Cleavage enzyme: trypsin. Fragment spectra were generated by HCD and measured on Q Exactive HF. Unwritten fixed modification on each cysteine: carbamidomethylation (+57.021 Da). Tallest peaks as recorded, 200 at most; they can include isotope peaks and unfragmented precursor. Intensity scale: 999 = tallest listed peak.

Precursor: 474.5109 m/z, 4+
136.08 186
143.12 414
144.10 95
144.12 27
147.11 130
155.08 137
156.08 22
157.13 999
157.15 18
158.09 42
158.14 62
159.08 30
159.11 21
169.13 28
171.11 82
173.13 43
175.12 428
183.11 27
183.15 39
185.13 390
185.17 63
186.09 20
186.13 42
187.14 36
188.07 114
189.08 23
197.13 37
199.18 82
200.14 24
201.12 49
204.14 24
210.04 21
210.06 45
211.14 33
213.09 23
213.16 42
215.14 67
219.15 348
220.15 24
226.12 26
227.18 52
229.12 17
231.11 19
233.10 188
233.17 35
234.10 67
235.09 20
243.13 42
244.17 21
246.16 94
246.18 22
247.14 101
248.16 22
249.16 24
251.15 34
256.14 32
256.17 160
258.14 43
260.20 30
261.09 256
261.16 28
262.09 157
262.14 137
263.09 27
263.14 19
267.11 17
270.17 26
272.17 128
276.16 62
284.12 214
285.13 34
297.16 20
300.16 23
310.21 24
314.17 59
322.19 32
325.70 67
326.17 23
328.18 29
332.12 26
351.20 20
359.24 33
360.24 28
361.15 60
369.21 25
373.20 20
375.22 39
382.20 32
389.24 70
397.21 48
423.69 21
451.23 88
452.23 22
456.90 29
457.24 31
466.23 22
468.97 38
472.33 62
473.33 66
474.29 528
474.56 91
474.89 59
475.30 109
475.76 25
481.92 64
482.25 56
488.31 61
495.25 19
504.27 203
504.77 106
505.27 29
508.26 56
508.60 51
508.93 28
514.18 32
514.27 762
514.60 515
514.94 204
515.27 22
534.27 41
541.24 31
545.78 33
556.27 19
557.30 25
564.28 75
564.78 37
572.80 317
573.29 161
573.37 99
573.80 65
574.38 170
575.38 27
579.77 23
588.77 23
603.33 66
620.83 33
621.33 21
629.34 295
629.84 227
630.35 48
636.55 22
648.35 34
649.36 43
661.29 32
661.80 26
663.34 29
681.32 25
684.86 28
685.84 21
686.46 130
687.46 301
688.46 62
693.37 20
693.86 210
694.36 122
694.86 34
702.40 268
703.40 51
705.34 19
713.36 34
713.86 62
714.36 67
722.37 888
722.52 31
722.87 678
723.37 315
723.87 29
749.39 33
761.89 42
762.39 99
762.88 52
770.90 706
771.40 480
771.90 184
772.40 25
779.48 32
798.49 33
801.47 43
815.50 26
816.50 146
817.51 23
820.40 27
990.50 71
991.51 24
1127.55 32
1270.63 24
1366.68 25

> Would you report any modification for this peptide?
No reportable modification.

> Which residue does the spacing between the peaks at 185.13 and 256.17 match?
A residue mass of 71.04, that of alanine (A), matches the observed gap of 71.04.

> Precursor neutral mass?
1894.014 Da, calculated as (m/z − 1.00728) × 4.

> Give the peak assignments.
175.12 y1 +R, 451.23 y3 +FE, 226.12 y3²⁺, 681.32 y5 +TE, 504.27 y8²⁺ +GLR, 572.80 y9²⁺ +H, 382.20 y9³⁺, 629.34 y10²⁺ +L, 693.86 y11²⁺ +E, 722.37 y12²⁺ +G, 481.92 y12³⁺, 770.90 y13²⁺ +P, 514.27 y13³⁺, 185.13 b2 +AI, 256.17 b3 +A, 158.09 y1-NH3, 820.40 y6-NH3, 990.50 y8-NH3, 564.28 y9-NH3²⁺, 684.86 y11-H2O²⁺, 713.36 y12-H2O²⁺, 713.86 y12-NH3²⁺, 761.89 y13-H2O²⁺, 762.39 y13-NH3²⁺, 157.13 a2, 143.12 internal AV-CO, 155.08 internal PG, 169.13 internal VP-CO, 171.11 internal AV, 197.13 internal VP, 215.14 internal EL-CO, 243.13 internal EL, 251.15 internal LH, 284.12 internal PGE, 300.16 internal GEL, 397.21 internal PGEL, 534.27 internal RTEF, 144.12 internal AV-CO iso1, 158.14 a2 iso1, 186.13 b2 iso1, 285.13 internal PGE iso1, 482.25 y12³⁺ iso1, 504.77 y8²⁺ iso1, 505.27 y8²⁺ iso2, 514.60 y13³⁺ iso1, 514.94 y13³⁺ iso2, 515.27 y13³⁺ iso3, 564.78 y9-NH3²⁺ iso1, 629.84 y10²⁺ iso1, 630.35 y10²⁺ iso2, 694.36 y11²⁺ iso1, 694.86 y11²⁺ iso2, 714.36 y12-NH3²⁺ iso1, 722.87 y12²⁺ iso1, 723.37 y12²⁺ iso2, 723.87 y12²⁺ iso3, 762.88 y13-NH3²⁺ iso1, 771.40 y13²⁺ iso1, 771.90 y13²⁺ iso2, 772.40 y13²⁺ iso3, 991.51 y8-NH3 iso1

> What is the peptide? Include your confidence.
1. AIAVPGELHGLRTEFER 99%